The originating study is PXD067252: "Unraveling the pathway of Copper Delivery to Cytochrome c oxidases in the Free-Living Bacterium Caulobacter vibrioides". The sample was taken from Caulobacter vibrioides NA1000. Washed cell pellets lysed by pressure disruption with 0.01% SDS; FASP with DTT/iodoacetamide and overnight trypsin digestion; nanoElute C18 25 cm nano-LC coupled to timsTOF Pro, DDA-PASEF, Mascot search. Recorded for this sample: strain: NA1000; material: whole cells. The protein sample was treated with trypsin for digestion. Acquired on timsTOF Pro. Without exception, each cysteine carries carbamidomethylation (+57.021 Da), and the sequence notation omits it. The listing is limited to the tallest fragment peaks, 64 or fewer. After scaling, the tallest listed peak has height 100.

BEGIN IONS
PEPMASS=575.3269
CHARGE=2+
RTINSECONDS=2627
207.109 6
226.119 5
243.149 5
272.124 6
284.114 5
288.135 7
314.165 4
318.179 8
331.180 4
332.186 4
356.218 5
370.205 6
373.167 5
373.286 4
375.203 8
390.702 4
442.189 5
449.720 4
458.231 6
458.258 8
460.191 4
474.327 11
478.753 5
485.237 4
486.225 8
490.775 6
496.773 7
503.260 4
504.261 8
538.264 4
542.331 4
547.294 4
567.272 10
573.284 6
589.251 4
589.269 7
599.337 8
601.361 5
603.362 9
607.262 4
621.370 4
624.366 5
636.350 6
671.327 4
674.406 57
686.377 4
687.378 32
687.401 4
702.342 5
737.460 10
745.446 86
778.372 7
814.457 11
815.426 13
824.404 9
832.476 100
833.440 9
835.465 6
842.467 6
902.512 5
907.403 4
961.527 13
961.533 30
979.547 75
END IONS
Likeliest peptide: AVFSAAETLLK
P(correct): 0.99
Alternatives: none close
Modifications: none | Elemental formula: C53H88N12O16 | Calculated monoisotopic mass: 1148.6441 Da | Precursor error: -4.2 ppm | Bond coverage: 7 of 10 | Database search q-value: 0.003 | Protein match: Alanine dehydrogenase (CCNA_03689, A0A0H3CC84) | Residues: 141-151 | Organism: Caulobacter vibrioides | Order not shown by the fragments: A1-V2, L9-K11
Explained peaks:
- 373.286: y3
- 474.327: y4
- 603.362: y5
- 674.406: y6
- 745.446: y7
- 832.476: y8
- 979.547: y9
- 318.179: b3
- 547.294: b6
- 814.457: y8-H2O
- 961.533: y9-H2O
- 458.231: b5-H2O
- 272.124: internal-AAE